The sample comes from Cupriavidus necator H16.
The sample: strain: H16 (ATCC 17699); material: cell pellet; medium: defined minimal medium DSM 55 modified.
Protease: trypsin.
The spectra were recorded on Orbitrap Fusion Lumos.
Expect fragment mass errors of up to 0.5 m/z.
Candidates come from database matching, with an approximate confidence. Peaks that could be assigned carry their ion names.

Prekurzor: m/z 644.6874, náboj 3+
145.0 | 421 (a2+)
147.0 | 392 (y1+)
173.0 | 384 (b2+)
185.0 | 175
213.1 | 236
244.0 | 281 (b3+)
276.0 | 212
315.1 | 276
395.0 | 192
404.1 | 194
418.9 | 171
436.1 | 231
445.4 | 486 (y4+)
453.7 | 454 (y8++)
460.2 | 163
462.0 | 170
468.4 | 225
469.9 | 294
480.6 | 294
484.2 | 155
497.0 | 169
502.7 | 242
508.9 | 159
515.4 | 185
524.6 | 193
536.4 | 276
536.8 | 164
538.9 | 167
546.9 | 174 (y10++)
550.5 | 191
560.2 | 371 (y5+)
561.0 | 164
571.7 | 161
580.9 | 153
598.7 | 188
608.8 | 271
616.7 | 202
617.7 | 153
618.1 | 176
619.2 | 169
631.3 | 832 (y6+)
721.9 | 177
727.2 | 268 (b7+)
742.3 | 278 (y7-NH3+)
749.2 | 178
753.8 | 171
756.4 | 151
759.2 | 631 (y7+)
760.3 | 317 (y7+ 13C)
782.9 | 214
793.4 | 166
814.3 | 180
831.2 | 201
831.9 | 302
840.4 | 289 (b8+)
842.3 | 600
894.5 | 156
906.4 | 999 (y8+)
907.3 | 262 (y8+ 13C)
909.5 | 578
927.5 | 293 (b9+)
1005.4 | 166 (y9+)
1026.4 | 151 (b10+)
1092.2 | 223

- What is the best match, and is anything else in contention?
  * TAAIKELLSVM[+15.9949]QADQAVK [99%]

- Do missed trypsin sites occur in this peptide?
  1 left uncut: after K5.